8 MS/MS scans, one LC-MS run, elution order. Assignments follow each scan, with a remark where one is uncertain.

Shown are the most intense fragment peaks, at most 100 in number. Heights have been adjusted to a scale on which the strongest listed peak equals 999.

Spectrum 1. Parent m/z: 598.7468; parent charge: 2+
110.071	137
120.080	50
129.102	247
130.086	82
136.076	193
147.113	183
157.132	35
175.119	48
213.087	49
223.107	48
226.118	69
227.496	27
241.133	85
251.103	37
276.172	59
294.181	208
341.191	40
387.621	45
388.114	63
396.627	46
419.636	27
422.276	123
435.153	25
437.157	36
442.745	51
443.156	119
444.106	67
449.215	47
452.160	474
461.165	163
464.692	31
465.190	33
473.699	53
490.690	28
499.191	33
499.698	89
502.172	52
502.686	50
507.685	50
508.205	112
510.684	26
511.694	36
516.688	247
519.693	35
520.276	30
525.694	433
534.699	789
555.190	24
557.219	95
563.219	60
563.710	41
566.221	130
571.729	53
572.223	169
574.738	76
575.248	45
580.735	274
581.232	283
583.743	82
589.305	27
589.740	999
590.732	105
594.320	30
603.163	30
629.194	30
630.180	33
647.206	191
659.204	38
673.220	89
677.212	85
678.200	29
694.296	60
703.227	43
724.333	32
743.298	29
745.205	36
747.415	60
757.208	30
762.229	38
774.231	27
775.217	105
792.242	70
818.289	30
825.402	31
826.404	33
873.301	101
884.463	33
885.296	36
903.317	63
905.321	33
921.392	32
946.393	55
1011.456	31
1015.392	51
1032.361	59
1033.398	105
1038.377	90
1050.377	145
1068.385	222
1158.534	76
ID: YSGQEGDKFK and a calcium ion in place of two protons (+37.947 Da), position not fixed by the fragments, probability 90%
Annotation: parent-H2O++ (589.740); b8++ (452.160); b9++ (525.694); y1-H2O+ (129.102); b9-H2O++ (516.688); y2+ (294.181); imm(Y) (136.076); y1+ (147.113); b9+ (1050.377); y3+ (422.276); b8-H2O++ (443.156); y9-H2O++ (508.205); b7+ (775.217); y1-NH3+ (130.086); b8+ (903.317); y2-H2O+ (276.172); b9-H2O+ (1032.361); y8+ (946.393); y8++ (473.699); imm(F) (120.080); a2+ (223.107); b2+ (251.103); b8-H2O+ (885.296); y8-NH3++ (465.190); y8-H2O++ (464.692); y5+ (594.320); b7-H2O+ (757.208); b5+ (603.163); y4-NH3+ (520.276); y6-H2O+ (743.298)

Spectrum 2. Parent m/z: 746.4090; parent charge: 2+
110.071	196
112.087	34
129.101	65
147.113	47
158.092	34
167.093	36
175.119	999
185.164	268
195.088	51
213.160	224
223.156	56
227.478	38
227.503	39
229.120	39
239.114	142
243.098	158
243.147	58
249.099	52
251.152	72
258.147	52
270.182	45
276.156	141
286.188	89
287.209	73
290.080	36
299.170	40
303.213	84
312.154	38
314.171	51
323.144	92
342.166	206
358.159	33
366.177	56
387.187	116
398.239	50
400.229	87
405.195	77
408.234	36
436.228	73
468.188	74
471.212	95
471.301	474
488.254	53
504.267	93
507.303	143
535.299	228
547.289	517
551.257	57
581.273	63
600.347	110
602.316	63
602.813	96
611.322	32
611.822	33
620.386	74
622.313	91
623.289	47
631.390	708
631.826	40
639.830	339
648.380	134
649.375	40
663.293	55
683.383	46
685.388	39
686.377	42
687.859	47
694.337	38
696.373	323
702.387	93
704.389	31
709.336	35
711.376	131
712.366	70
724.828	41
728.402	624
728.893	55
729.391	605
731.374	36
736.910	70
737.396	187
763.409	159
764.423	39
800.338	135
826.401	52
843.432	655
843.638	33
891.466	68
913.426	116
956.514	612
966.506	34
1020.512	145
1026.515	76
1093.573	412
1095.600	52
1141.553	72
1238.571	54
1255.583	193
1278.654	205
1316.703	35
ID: VLGQHLDQEPAKR as its M+1 isotope, probability 99%
Annotation: y1+ (175.119); y7+ (843.432); y6+ (728.402); y8+ (956.514); y9++ (547.289); y4+ (471.301); y9+ (1093.573); y11++ (639.830); y12++ (696.373); a2+ (185.164); b5+ (535.299); b2+ (213.160); y11+ (1278.654); imm(H) (110.071); parent-NH3++ (737.396); b7+ (763.409); b9+ (1020.512); a5+ (507.303); b6+ (648.380); y6-NH3+ (711.376); y5+ (600.347); y10-NH3++ (602.813); int GQH (323.144); y2-NH3+ (286.188); y2+ (303.213); a6+ (620.386); int LGQH (436.228); int HL (251.152); b8+ (891.466); y10-H2O++ (602.316); int HL-CO (223.156); int HLD (366.177); y7-NH3+ (826.401); b4+ (398.239); y12-NH3++ (687.859); b3+ (270.182); int LGQ (299.170); int LD (229.120); b12+ (1316.703); y1-NH3+ (158.092); imm(R-NH3) (112.087); y10++ iso1 (611.822); y10++ (611.322)

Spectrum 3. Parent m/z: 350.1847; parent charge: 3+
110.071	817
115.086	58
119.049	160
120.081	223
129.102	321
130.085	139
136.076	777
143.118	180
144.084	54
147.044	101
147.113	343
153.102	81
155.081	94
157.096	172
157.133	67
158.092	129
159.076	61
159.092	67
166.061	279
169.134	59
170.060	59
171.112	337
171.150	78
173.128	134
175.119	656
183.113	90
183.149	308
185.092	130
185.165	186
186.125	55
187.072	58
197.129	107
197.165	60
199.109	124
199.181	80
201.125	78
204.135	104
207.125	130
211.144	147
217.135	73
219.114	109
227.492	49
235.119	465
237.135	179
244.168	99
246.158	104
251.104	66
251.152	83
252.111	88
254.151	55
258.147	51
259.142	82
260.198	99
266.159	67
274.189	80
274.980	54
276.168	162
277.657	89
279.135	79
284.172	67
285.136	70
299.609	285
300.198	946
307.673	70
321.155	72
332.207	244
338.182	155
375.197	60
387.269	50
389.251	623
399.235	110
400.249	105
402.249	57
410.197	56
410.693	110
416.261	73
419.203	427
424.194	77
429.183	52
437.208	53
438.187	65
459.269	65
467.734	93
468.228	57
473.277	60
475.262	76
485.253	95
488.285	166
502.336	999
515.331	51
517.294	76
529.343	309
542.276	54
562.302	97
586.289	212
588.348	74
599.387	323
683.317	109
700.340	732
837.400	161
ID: IPHNTFYR as its M+1 isotope, probability 99%
Annotation: imm(H) (110.071); imm(Y) (136.076); y5+ (700.340); y1+ (175.119); y6++ (419.203); a2+ (183.149); imm(F) (120.081); y6+ (837.400); y2+ (338.182); b2+ (211.144); y1-NH3+ (158.092); y6-NH3++ (410.693); y5-NH3+ (683.317); y3+ (485.253); y7++ (467.734); y2-NH3+ (321.155); y4-NH3++ (285.136); y3-NH3+ (468.228); y6-H2O++ (410.197)

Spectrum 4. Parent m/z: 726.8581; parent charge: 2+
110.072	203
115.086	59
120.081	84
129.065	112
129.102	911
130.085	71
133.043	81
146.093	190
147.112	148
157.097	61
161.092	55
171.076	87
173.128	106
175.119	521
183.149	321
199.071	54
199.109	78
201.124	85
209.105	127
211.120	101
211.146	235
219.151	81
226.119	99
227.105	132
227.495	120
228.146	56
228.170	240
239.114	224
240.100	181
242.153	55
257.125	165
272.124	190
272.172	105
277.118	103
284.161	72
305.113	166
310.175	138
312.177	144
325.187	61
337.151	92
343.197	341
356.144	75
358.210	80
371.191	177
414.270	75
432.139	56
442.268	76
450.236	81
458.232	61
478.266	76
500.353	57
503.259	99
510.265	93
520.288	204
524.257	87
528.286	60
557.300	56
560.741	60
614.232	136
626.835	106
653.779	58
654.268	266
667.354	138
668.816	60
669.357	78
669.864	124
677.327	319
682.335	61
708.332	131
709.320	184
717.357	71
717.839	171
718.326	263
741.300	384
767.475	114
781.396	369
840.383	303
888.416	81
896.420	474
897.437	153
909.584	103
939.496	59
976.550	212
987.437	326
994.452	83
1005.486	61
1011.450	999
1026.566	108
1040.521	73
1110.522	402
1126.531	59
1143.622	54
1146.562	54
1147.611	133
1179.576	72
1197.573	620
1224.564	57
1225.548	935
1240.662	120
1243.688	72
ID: VKDVN(deam)DNFPTFR, probability 99%
Annotation: y8+ (1011.450); y10+ (1225.548); y1+ (175.119); y7+ (896.420); y9+ (1110.522); y6+ (781.396); b3+ (343.197); y11++ (677.327); b2+ (228.170); b2-NH3+ (211.146); y4+ (520.288); y5+ (667.354); y4-NH3+ (503.259); imm(F) (120.081); b4+ (442.268); a4+ (414.270); b3-H2O+ (325.187); y11-NH3++ (668.816); b5+ (557.300)

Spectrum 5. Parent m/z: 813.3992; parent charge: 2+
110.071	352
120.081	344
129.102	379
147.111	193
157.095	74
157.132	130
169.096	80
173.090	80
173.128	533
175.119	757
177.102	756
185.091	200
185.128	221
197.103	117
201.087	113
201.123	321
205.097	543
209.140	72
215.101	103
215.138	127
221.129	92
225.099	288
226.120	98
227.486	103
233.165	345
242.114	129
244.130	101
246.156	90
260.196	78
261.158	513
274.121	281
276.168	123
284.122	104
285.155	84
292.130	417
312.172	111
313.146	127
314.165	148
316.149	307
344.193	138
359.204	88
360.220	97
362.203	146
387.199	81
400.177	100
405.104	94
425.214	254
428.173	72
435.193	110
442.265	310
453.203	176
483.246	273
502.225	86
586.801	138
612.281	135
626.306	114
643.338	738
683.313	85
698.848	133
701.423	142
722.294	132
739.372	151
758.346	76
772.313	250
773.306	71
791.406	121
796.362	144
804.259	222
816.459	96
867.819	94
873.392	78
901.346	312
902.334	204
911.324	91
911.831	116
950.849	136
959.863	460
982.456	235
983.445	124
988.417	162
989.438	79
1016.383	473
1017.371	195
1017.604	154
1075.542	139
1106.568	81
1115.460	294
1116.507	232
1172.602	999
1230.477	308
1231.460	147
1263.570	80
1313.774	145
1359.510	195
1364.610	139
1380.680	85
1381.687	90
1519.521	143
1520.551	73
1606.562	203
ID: FLTFKDDDPGEVNK as its M+1 isotope, probability 99%
Annotation: y6+ (643.338); b2+ (261.158); y1-H2O+ (129.102); a2+ (233.165); imm(F) (120.081); b7-H2O++ (425.214); b8+ (982.456); y10+ (1116.507); y1+ (147.111); y9+ (988.417); y13++ (739.372); b3+ (362.203); b12+ (1364.610); b3-H2O+ (344.193); y6-NH3+ (626.306); int PGE (284.122); y2-NH3+ (244.130); int GEVN (400.177); y3+ (360.220); y11+ (1263.570); y8+ (873.392)

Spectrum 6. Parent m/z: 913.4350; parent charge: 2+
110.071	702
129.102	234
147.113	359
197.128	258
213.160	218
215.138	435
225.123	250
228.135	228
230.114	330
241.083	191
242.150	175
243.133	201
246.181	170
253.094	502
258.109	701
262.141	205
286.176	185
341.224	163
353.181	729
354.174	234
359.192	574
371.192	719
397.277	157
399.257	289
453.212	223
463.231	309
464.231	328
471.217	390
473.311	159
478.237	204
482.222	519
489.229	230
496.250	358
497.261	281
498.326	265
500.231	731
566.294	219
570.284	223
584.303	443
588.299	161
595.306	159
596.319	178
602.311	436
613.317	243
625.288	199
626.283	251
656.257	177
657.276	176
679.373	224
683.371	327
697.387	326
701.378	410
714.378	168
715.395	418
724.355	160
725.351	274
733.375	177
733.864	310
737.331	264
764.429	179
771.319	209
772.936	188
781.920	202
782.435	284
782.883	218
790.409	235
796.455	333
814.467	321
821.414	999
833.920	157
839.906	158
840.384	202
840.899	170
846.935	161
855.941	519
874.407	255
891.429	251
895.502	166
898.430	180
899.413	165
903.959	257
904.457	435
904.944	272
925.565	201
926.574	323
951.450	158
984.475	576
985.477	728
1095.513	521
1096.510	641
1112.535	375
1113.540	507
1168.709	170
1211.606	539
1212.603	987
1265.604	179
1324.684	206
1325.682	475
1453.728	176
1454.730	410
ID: HDLGHFMLHC(cam)LTTDK as its M+1 isotope, probability 45%
Annotation: imm(H) (110.071); b2+ (253.094); y1+ (147.113); y4+ (464.231); y7+ (874.407); y1-H2O+ (129.102); y2+ (262.141); y10+ (1265.604); b8+ (951.450)

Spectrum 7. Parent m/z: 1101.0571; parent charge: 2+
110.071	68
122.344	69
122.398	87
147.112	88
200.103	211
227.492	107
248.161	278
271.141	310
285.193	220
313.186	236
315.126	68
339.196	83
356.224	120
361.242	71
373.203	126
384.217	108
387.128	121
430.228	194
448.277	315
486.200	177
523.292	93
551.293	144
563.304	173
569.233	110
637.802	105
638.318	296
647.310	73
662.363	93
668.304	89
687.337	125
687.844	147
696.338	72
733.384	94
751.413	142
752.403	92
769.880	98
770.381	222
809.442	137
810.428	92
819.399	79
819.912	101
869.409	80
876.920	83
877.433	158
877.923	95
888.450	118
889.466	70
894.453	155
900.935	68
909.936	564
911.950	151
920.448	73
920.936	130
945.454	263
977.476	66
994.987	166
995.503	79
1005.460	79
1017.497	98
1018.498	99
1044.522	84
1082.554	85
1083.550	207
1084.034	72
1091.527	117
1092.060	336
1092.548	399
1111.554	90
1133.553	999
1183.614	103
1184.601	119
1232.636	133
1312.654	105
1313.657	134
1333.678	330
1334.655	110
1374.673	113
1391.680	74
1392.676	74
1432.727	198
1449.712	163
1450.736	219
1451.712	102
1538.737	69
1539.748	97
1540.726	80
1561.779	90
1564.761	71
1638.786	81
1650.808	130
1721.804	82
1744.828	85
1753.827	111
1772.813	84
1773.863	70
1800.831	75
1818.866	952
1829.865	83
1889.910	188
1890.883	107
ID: unknown

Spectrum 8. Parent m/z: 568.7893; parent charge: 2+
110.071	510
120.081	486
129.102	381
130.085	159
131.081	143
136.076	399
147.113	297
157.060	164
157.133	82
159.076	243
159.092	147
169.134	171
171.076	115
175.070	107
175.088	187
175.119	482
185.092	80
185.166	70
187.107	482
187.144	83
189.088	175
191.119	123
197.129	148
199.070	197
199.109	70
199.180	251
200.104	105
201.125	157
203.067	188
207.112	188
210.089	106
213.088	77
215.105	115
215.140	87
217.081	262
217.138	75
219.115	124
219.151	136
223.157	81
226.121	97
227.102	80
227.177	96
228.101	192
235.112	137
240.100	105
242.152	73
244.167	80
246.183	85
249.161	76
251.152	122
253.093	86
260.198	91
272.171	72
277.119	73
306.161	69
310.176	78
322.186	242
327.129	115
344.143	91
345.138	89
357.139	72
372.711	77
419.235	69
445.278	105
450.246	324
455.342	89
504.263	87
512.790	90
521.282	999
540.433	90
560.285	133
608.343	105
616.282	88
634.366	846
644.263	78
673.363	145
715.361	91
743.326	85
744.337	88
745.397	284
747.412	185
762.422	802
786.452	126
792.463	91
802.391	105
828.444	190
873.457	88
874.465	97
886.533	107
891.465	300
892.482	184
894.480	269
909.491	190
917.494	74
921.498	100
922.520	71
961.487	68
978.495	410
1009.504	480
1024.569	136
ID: ASSEQLAQFR, probability 99%
Annotation: y4+ (521.282); y5+ (634.366); y6+ (762.422); imm(F) (120.081); y1+ (175.119); y8+ (978.495); y3+ (450.246); y7+ (891.465); y6-NH3+ (745.397); b2+ (159.076); y2+ (322.186); b3-H2O+ (228.101); a2+ (131.081); int SEQ-H2O (327.129); y7-H2O+ iso1 (874.465); int SEQ (345.138); y7-H2O+ (873.457); b4-H2O+ (357.139)

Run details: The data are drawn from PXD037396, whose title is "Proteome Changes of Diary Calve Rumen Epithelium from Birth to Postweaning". The analysed material came from Bos taurus. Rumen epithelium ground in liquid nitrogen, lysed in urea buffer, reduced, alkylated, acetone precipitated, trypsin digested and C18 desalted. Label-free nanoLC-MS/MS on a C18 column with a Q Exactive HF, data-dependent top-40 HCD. Sample details: strain: Holstein; material: rumen epithelium. Peptides were generated by digestion with trypsin. For these measurements the instrument was Q Exactive HF and fragmentation was done by HCD.